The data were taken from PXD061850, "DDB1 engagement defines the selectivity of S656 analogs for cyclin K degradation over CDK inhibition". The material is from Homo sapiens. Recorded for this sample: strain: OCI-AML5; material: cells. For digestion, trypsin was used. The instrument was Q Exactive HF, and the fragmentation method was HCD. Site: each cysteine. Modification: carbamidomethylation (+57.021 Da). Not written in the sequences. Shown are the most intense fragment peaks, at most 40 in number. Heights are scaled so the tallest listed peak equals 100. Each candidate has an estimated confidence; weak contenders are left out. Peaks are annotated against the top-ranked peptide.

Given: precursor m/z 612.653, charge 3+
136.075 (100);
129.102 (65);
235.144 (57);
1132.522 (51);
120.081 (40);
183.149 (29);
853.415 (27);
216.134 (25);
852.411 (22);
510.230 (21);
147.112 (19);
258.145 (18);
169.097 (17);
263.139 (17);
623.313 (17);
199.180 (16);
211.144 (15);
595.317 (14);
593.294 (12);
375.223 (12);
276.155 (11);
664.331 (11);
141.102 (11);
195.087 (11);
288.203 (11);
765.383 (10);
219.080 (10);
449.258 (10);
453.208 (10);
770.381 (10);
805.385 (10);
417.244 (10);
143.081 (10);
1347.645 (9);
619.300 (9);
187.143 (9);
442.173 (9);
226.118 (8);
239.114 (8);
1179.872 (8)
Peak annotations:
| m/z | ion |
|---|---|
| 129.10 | y1-18 |
| 120.08 | imm. F |
| 853.42 | b8-17 |
| 852.41 | y8 |
| 147.11 | y1 |
| 258.15 | y2-18 |
| 593.29 | y5 |
| 375.22 | y3 |
| 276.16 | y2 |
| 664.33 | y6 |
| 765.38 | y7 |
Top candidate: VNTHGIFTISTASMVEK with an M+1 precursor (confidence 90%)
Chemical formula: C80H131N21O26S
Monoisotopic mass: 1833.9295 Da
Share of listed intensity explained: 31%
Cleavages seen: 7 of 16
Precursor neutral mass: 1834.937 Da (M+1 peak)
Likely also present: YVLISKPTEWSDELR, 3+, precursor 612.66. Ions: b2 263.14, y2 288.20, y3 417.24, y5 619.30, y6 805.39, y9 1132.52, y11 1347.65